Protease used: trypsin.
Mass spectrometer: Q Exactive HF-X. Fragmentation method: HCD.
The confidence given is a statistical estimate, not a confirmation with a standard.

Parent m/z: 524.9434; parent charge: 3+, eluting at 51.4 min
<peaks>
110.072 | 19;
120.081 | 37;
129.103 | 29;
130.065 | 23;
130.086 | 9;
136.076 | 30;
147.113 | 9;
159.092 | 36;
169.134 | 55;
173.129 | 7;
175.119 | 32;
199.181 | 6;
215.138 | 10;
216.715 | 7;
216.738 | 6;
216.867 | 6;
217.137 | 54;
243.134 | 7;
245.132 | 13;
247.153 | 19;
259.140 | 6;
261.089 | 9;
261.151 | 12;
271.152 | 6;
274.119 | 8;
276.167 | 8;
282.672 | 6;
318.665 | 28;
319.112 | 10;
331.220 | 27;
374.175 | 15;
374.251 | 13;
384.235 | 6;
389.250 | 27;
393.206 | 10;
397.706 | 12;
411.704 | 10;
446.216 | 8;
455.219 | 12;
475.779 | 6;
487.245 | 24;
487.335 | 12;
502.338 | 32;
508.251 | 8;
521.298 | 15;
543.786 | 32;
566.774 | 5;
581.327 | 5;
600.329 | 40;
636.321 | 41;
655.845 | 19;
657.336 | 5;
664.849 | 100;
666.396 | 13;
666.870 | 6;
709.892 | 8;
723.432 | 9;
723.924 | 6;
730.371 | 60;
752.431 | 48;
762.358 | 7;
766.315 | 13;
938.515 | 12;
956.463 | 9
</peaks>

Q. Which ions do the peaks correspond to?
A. y1 175.119, y2 331.220, y8++ 487.245, y9++ 543.786, y10++ 600.329, y11++ 664.849, y12++ 730.371, b2 245.132, b3 374.175, y5-NH3 657.336, y8-NH3 956.463, y11-H2O++ 655.845, a2 217.137

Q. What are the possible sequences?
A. IMELLGQNEVDRR 99%

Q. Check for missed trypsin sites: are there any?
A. Cleavage was missed after R12, for a total of 1.